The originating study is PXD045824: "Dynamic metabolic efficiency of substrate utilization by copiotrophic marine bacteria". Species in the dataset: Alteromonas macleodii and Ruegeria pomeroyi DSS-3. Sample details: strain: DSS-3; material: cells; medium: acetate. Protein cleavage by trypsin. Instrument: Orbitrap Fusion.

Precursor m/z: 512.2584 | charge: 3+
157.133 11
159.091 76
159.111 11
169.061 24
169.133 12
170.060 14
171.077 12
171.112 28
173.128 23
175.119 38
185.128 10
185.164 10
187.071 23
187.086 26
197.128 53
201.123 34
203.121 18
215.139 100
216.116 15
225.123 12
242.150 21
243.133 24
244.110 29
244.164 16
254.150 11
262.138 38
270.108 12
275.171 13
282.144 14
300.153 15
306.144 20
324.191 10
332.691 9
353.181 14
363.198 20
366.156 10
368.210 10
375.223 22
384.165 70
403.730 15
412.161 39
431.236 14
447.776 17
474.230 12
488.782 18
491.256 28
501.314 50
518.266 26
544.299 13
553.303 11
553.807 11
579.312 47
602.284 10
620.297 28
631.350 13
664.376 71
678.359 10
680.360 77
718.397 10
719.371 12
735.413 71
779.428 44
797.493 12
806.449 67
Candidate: EGGWEGLAAYTRPK
Probability: 0.99
Theoretical neutral mass: 1533.7576 Da
Share of listed intensity explained: 36%
Protein match: Aldehyde dehydrogenase family protein (SPO3368, Q5LN44)
Position in protein: 469-482
Protein's organism: Ruegeria pomeroyi
Order taken from the database: E1-G2, G3-W4, G6-L7, T11-R12, P13-K14
Explained peaks: 159.09 (W immonium), 664.38 (y5), 735.41 (y6), 806.45 (y7), 501.31 (y4), 412.16 (b4-H2O), 169.06 (b2-H2O), 187.07 (b2), 242.15 (GLA internal), 306.14 (AAY internal), 488.78 (y9(2+)), 244.16 (y2), 403.73 (y7(2+)), 300.15 (EGL internal), 282.14 (EGL-H2O internal), 544.30 (y10-H2O(2+)), 553.81 (y10(2+) isotope), 553.30 (y10(2+)), 368.21 (y6(2+)), 332.69 (y5(2+))